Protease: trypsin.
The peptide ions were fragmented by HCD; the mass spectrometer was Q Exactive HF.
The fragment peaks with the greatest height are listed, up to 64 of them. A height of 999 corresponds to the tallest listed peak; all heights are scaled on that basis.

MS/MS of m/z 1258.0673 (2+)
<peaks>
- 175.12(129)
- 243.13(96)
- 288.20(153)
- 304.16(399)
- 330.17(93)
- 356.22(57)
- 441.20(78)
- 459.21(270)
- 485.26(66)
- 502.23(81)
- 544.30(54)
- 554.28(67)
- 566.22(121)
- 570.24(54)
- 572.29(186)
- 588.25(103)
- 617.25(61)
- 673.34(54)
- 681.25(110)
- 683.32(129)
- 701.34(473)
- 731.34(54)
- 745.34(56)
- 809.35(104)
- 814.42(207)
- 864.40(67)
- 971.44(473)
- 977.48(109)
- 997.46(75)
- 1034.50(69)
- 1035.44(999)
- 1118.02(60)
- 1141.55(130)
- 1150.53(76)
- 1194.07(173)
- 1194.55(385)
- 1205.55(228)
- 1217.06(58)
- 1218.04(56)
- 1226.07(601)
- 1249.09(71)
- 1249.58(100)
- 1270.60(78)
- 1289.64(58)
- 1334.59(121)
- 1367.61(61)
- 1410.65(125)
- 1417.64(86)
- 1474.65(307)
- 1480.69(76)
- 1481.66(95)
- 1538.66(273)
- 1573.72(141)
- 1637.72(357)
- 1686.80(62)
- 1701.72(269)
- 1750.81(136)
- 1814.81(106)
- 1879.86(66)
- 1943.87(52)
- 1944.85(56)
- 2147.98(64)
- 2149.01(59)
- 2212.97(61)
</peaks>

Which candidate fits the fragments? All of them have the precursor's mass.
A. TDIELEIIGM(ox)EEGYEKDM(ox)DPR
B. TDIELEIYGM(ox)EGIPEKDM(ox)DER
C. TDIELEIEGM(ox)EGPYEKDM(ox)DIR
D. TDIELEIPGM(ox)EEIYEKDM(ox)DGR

B, sequence TDIELEIYGM(ox)EGIPEKDM(ox)DER. How many b and y ions does each candidate match? 9 for A, 20 for B, 10 for C and 9 for D.

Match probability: 99%
Fragment annotation:
175.12 y1
243.13 internal IE
304.16 y2
330.17 b3
356.22 internal IEL
441.20 b4-H2O
459.21 b4
485.26 internal IELE
502.23 y4-CH4SO
544.30 a5
554.28 b5-H2O
566.22 y4
572.29 b5
617.25 y5-CH4SO
673.34 a6
681.25 y5
683.32 b6-H2O
701.34 b6
745.34 y6-CH4SO
809.35 y6
814.42 b7
971.44 y8-CH4SO
977.48 b8
1034.50 b9
1035.44 y8
1141.55 y10-CH4SO
1205.55 y10
1226.07 precursor-CH4SO 2+
1270.60 y11-CH4SO
1334.59 y11
1367.61 b12
1417.64 y12-CH4SO
1474.65 y13-CH4SO
1480.69 b13
1538.66 y13
1637.72 y14-CH4SO
1701.72 y14
1814.81 y15
2147.98 b19-CH4SO